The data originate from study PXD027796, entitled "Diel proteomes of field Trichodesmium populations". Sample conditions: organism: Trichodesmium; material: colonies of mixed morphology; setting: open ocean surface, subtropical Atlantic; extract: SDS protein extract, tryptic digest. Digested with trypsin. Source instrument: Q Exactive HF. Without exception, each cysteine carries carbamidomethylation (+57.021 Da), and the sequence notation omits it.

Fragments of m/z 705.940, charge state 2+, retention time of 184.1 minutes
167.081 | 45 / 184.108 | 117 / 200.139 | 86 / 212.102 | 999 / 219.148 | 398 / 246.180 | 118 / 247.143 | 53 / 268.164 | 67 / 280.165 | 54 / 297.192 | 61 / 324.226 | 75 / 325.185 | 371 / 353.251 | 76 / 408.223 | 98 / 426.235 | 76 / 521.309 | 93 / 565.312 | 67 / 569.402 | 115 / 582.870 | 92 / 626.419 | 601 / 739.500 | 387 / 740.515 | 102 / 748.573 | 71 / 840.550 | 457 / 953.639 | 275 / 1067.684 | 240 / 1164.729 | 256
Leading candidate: FVPNITIGPLIVK
Conf.: 99%
Could also be: none
Modified residues: none | Formula: C69H115N15O16 | Theoretical neutral mass: 1409.8646 Da | Explained intensity: 86% | Cleavages seen: 8 of 12 | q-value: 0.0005 | Order taken from the database: F1-V2, P9-I11, V12-K13
Labelled peaks: y2 (246.18); y5 (569.40); y6 (626.42); y7 (739.50); y8 (840.55); y9 (953.64); y10 (1067.68); y11 (1164.73); y11^2 (582.87); b2 (247.14); a2 (219.15); internal PN-CO (184.11); internal PN (212.10); internal IGP (268.16); internal PLI (324.23); internal PNI (325.19); internal PNIT (426.24)